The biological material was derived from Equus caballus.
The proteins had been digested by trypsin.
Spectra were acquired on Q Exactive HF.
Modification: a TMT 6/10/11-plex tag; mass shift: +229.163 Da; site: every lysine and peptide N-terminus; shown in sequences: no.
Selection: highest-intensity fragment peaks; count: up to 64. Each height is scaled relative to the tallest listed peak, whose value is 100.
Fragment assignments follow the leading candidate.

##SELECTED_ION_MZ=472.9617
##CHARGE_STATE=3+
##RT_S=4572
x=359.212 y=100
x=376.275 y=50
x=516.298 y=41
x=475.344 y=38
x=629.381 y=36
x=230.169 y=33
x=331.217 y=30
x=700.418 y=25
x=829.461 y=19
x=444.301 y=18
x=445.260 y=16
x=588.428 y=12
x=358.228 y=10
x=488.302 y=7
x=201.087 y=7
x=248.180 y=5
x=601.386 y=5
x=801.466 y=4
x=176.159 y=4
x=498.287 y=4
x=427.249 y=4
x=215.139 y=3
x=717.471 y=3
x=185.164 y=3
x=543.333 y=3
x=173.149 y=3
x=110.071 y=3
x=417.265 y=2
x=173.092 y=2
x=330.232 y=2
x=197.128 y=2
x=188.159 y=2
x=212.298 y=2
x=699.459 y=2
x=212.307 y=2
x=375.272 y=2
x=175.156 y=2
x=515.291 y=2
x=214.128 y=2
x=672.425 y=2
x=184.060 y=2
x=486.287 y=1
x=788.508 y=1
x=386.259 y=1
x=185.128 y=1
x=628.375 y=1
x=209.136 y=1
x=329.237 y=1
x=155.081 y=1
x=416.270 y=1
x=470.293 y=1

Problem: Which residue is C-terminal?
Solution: It is lysine (K).

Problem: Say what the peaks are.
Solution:
376.275,y1
516.298,b3
475.344,y2
629.381,b4
230.169,cleaved tag
700.418,b5
829.461,b6
445.260,b2
588.428,y3
358.228,b1
488.302,a3
201.087,int. AE
601.386,a4
801.466,a6
498.287,b3-H2O
427.249,b2-H2O
717.471,y4
417.265,a2
173.092,int. AE-CO
330.232,a1
699.459,y4-H2O
672.425,a5
788.508,y5
185.128,int. AL

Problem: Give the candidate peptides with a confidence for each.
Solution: QSALAELVK (prob. 99%)

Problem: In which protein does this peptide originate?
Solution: Albumin (ALB, P35747), residues 549 to 557.